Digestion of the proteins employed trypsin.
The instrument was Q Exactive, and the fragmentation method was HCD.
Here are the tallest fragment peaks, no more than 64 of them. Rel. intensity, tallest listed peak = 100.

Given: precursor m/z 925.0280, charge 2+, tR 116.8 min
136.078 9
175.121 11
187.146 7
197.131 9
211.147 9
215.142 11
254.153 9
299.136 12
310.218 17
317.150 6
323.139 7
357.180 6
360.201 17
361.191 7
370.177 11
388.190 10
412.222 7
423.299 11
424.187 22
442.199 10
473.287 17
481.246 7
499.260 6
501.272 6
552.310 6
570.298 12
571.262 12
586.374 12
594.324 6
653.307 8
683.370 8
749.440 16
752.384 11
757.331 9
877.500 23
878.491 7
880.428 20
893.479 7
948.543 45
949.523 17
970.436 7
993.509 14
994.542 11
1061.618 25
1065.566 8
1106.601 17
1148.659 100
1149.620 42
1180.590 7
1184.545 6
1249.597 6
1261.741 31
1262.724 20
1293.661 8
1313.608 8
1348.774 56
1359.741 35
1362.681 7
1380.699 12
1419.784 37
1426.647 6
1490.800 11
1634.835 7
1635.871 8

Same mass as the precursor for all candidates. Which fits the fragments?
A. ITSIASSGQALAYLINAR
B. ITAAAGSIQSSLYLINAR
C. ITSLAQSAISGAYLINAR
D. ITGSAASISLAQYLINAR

The peptide is ITGSAASISLAQYLINAR (D).

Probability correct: 0.99
What each peak is: 1148.659 (y10), 1348.774 (y12), 948.543 (y8), 1359.741 (b14-NH3), 1261.741 (y11), 1061.618 (y9), 877.500 (y7), 473.287 (y4), 360.201 (y3), 749.440 (y6), 586.374 (y5), 570.298 (b7-H2O), 215.142 (b2), 175.121 (y1), 254.153 (b3-H2O), 197.131 (b2-H2O), 136.078 (Y immonium), 412.222 (b5-H2O), 187.146 (a2), 501.272 (b6), 317.150 (int TGSA)